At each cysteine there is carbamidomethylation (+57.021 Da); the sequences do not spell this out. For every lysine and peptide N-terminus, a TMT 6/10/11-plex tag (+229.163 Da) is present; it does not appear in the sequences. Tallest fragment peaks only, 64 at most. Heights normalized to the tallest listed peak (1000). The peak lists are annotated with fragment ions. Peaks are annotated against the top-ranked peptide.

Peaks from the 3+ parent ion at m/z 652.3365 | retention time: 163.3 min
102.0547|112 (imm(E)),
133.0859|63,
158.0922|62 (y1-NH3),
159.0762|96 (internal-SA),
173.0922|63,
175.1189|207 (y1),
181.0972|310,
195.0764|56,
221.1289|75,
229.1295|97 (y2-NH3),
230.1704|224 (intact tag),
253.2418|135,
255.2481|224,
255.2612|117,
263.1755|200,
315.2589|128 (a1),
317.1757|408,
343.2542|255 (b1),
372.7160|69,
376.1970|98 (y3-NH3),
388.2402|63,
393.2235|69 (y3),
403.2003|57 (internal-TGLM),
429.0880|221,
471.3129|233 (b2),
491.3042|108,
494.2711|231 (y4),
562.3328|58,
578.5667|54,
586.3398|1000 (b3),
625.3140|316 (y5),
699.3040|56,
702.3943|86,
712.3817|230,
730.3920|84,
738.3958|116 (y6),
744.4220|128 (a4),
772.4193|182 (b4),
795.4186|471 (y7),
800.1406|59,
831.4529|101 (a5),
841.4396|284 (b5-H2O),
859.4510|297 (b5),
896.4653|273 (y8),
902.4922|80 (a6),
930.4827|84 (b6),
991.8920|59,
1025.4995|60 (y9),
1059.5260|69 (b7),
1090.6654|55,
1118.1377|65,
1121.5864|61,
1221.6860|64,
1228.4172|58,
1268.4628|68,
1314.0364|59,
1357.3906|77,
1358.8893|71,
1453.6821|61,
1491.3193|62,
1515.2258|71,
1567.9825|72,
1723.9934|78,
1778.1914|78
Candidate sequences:
  LQDWSAETGLMTFAR | 99%
Modifications: only the fixed ones
Chemical formula: C84[13C]4H136N21[15N]O26S
Monoisotopic mass: 1953.9821 Da
Mass error: +2.8 ppm
Backbone bonds with an ion: 13 of 14
From protein: Kynurenine 3-monooxygenase (KMO, A0A3Q2CHD3)
Residues: 139-153
Precursor neutral mass: 1953.988 Da

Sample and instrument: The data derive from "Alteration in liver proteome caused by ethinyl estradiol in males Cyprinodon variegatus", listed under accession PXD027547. organism=Cyprinodon variegatus. Sample conditions: run type: fraction series; material: liver; sex: male; TMT mix: 5 ethinyl estradiol 100 ng/L pools and 5 solvent control (DMSO) pools; time: 7 days exposure. The protease here was trypsin. Instrument used: LTQ Orbitrap Elite.